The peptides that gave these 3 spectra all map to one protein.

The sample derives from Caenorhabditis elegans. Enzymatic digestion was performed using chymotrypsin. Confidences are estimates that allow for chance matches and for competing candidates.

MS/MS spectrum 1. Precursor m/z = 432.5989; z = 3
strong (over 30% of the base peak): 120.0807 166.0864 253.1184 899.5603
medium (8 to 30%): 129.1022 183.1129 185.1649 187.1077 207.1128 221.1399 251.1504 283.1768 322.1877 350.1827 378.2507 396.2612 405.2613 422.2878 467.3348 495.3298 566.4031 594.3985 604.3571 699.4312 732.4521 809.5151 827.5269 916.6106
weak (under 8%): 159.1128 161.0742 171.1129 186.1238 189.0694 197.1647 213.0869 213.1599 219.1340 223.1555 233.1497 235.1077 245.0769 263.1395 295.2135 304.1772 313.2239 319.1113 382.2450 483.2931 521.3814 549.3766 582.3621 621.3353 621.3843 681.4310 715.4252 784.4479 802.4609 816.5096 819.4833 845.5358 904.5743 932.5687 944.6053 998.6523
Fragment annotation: 120.0807: imm F, 166.0864: y1, 183.1129: b2-NH3, 235.1077: y2-H2O, 253.1184: y2, 283.1768: int. PGK, 295.2135: b3-H2O, 313.2239: b3, 322.1877: int. AIH, 396.2612: int. PGKL, 495.3298: int. PGKLV, 594.3985: int. PGKLVV, 604.3571: b6, 715.4252: b7-NH3, 732.4521: b7, 827.5269: b8-H2O, 845.5358: b8, 916.6106: a9, 944.6053: b9
Top hit: KAIHPGKLVVSF, secure, 99%

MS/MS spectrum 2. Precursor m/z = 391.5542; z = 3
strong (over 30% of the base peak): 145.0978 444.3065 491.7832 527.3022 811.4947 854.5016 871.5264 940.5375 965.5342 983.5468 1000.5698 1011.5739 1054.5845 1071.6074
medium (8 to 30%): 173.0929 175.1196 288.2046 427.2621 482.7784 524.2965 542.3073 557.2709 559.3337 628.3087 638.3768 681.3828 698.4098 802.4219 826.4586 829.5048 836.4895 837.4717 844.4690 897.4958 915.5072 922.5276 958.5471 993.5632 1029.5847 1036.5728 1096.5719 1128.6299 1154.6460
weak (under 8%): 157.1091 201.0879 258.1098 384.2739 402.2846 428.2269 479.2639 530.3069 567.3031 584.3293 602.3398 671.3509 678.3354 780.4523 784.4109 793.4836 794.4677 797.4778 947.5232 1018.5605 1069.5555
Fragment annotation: 145.0978: a2, 157.1091: y1-H2O, 173.0929: b2, 175.1196: y1, 201.0879: int. AE, 258.1098: int. AEG, 288.2046: y2, 427.2621: y7-H2O++, 428.2269: int. GVRD, 444.3065: y3, 491.7832: y8-H2O++, 527.3022: y9-H2O++, 542.3073: y4-NH3, 559.3337: y4, 698.4098: y5-NH3, 797.4778: y6-NH3, 854.5016: y7-NH3, 871.5264: y7, 983.5468: y8-NH3, 1000.5698: y8, 1054.5845: y9-NH3, 1071.6074: y9
Top hit: TAEGVRDRIR, secure, 99%

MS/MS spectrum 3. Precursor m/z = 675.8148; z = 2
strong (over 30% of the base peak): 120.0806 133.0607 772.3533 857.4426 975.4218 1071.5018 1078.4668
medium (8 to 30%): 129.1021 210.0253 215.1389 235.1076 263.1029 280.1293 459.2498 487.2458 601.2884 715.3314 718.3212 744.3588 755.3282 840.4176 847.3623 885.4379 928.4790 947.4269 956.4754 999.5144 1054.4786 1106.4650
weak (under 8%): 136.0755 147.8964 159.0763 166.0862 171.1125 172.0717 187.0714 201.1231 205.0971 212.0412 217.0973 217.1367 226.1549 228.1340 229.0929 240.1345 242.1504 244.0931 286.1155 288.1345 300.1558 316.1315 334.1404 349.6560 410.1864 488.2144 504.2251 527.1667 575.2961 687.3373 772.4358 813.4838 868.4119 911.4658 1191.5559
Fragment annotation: 120.0806: imm F, 133.0607: y1, 159.0763: int. AD-CO, 171.1125: int. GI, 172.0717: int. NG, 187.0714: int. AD, 229.0929: int. NN, 242.1504: int. GIA, 263.1029: y2-NH3, 280.1293: y2, 286.1155: int. NNG, 300.1558: int. IAD, 334.1404: int. ADF, 349.6560: b6-NH3++, 459.2498: a4, 487.2458: b4, 601.2884: b5, 687.3373: a6, 715.3314: b6, 744.3588: a7, 755.3282: b7-NH3, 772.3533: b7, 847.3623: y8-NH3, 857.4426: a8, 868.4119: b8-NH3, 885.4379: b8, 928.4790: a9, 956.4754: b9, 1054.4786: b10-NH3, 1071.5018: b10, 1106.4650: y10-NH3
Top hit: RAC(cam)VNNGIADFN, secure, 99%

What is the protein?
Acetyl-CoA hydrolase (acer-1, Q18599).

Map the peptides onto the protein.
TAEGVRDRIR (98-107), RACVNNGIADFN (118-129), KAIHPGKLVVSF (292-303).

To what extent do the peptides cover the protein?
7%, that is 34 of 471 residues.